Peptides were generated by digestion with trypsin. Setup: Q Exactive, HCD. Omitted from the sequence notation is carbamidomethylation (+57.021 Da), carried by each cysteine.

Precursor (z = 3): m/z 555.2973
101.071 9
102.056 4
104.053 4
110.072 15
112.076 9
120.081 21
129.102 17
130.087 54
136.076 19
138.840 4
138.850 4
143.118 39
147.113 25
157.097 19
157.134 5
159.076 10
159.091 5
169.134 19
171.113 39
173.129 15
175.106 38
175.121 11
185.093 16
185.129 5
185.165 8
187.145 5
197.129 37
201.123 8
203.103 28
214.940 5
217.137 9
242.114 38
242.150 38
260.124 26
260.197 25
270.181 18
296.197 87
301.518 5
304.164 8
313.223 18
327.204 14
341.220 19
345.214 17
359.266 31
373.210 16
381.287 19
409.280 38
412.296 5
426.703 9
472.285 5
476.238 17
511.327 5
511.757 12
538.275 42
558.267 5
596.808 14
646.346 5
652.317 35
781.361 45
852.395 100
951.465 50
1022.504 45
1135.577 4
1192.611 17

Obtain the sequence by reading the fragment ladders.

The precursor m/z of 555.2973 at charge 3+ translates to a neutral mass of 1662.870 Da.

We read the y series from the C-terminus, starting from water plus a proton (19.018):
y1 175.121: +156.103 = R
y2 304.164: +129.043 = E
y4 538.275: +234.111 = a mass that would fit A + Y, or F + S, or H + P
y5 652.317: +114.042 = N
y6 781.361: +129.044 = E
y7 852.395: +71.034 = A
y8 951.465: +99.070 = V
y9 1022.504: +71.039 = A
y10 1135.577: +113.073 = L/I
y11 1192.611: +57.034 = G
Delta (MH+ - last y): 471.27 = a gap, not read here

With a proton (1.007) as the starting point, the b ladder from the N-terminus reads:
b2 203.103: +202.096 = a mass that would fit A + M, or T + T
b3 260.124: +57.021 = G
b4 373.210: +113.086 = L/I
b5 472.285: +99.075 = V

Partial sequence: <gap 202.096>GLVGLAVAEN<gap 234.111>ER. Leu and Ile weigh the same, so both are written L.

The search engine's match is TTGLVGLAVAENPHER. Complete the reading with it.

202.096 Da is TT, whose residues add up to 202.095.
234.111 Da is PH, whose residues add up to 234.112.
The whole peptide comes to 1662.869 Da, against 1662.870 measured.

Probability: 0.99
Interpreted peaks: imm(E) 102.056 | imm(H) 110.072 | internal VG-CO 129.102 | internal GL-CO 143.118 | internal VG 157.097 | internal LA-CO 157.134 | internal TG 159.076 | internal GL 171.113 | a2 175.106 | y1 175.121 | b2-H2O 185.093 | internal LA 185.129 | b2 203.103 | b3-H2O 242.114 | internal GLA 242.150 | b3 260.124 | internal GLV 270.181 | y2 304.164 | internal GLVG 327.204 | internal VGLA 341.220 | a4 345.214 | b4 373.210 | y7++ 426.703 | b5 472.285 | y8++ 476.238 | y9++ 511.757 | y4 538.275 | y11++ 596.808 | y12++ 646.346 | y5 652.317 | y6 781.361 | y7 852.395 | y8 951.465 | y9 1022.504 | y10 1135.577 | y11 1192.611